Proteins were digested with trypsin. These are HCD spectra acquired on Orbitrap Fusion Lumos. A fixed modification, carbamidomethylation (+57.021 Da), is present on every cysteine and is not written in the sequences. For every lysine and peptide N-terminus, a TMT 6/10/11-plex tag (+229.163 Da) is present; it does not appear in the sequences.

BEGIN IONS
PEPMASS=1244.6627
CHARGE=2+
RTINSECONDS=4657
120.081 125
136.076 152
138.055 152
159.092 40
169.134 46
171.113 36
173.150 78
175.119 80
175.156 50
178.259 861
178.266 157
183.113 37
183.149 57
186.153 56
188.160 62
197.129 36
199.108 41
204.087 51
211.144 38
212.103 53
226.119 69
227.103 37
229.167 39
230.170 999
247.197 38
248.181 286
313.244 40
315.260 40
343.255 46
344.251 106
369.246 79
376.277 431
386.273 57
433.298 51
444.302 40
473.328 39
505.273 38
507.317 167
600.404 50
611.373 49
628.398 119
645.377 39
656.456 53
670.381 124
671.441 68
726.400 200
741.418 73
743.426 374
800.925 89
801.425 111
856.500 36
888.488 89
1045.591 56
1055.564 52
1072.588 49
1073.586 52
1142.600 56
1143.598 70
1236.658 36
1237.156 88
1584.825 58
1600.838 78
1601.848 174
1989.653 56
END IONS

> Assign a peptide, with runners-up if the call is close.
RLEDLSESIVNDFAYMK 0.99

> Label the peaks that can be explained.
376.277 is y1; 507.317 is y2; 670.381 is y3; 741.418 is y4; 888.488 is y5; 386.273 is b1; 628.398 is b3; 743.426 is b4; 1072.588 is b7; 1600.838 is b12; 800.925 is b12(2+); 611.373 is b3-NH3; 726.400 is b4-NH3; 1055.564 is b7-NH3; 1142.600 is b8-NH3; 600.404 is a3; 120.081 is imm F; 136.076 is imm Y; 230.170 is intact tag; 801.425 is b12(2+) iso1; 1073.586 is b7 iso1; 1143.598 is b8-NH3 iso1

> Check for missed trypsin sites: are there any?
Count: 1. Location: after R1.

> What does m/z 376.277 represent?
You are looking at y1 at m/z 376.277, which corresponds to the last residue (K), charge 1+.

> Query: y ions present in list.
y1, y2, y3, y4 and y5.

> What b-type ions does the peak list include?
b1, b3, b4, b7 and b12.